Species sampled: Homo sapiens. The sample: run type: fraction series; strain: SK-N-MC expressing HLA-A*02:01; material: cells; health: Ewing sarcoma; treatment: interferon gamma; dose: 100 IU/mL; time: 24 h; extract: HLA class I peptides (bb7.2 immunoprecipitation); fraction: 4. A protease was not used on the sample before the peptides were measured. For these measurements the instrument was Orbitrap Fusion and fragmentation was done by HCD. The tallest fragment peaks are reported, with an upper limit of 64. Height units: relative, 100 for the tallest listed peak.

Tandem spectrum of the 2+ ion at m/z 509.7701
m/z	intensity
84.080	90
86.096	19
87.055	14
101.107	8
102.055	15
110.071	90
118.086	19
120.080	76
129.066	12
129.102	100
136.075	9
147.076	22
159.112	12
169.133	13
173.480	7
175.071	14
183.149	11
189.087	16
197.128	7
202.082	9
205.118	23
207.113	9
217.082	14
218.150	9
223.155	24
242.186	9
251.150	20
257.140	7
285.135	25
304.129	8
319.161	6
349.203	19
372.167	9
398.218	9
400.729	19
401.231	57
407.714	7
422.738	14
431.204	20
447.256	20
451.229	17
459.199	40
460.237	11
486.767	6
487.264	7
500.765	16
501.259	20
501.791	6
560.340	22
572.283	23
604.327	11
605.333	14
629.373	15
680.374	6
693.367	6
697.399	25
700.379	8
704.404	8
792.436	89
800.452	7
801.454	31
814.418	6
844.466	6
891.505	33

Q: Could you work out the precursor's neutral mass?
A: 1017.526 Da, found by subtracting 1.00728 from the m/z and multiplying the difference by 2.

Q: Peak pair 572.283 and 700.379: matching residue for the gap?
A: The interval measures 128.096 and matches lysine (K), residue mass 128.095.

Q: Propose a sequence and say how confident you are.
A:
1. SSFHIKNSV (0.99)

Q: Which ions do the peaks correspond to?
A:
  118.086 y1
  205.118 y2
  319.161 y3
  447.256 y4
  560.340 y5
  697.399 y6
  349.203 y6++
  844.466 y7
  422.738 y7++
  175.071 b2
  459.199 b4
  572.283 b5
  700.379 b6
  814.418 b7
  407.714 b7++
  451.229 b8++
  680.374 y6-NH3
  304.129 b3-H2O
  147.076 a2
  431.204 a4
  500.765 p-H2O++
  501.259 p-NH3++
  372.167 int. SFH
  398.218 int. FHI
  84.080 immonium K-NH3
  86.096 immonium L/I
  87.055 immonium N
  101.107 immonium K
  110.071 immonium H
  120.080 immonium F

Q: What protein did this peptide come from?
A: Adhesion G protein-coupled receptor A2 (ADGRA2, Q96PE1), residues 606 to 614.